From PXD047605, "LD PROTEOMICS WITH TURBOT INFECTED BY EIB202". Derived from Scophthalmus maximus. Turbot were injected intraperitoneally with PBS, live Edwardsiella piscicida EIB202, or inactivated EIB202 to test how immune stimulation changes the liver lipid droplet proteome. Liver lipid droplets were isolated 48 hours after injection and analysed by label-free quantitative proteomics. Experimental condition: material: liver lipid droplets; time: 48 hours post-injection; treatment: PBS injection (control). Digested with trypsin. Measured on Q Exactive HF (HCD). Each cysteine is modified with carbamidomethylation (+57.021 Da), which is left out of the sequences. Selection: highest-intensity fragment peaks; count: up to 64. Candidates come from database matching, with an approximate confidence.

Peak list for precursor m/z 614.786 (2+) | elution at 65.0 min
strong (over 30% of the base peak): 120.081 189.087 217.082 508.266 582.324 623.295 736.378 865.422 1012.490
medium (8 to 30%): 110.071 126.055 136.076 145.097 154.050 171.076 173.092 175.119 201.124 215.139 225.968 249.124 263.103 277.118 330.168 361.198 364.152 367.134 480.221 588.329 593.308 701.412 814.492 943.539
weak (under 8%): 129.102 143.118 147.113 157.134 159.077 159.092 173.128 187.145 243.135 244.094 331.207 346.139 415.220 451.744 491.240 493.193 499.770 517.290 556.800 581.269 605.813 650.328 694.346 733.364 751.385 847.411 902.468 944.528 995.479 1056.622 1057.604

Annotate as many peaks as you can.
y1 +R (175.119), y2 +W (361.198), y3 +F (508.266), y4 +D (623.295), y5 +L (736.378), y6 +E (865.422), y7 +F (1012.490), b2 +SE (217.082), b3 +F (364.152), b4 +E (493.193), y3-17 (491.240), y6-18 (847.411), b3-18 (346.139), a2 (189.087), int EL-28 (215.139), int EL (243.135), int EF-28 (249.124), int DF (263.103), int EF (277.118), F immonium (120.081), W immonium (159.092)

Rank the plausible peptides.
SEFELDFWR
Conf.: 99%

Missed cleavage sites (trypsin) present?
Missed cleavages: none.

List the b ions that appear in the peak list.
b2, b3 and b4.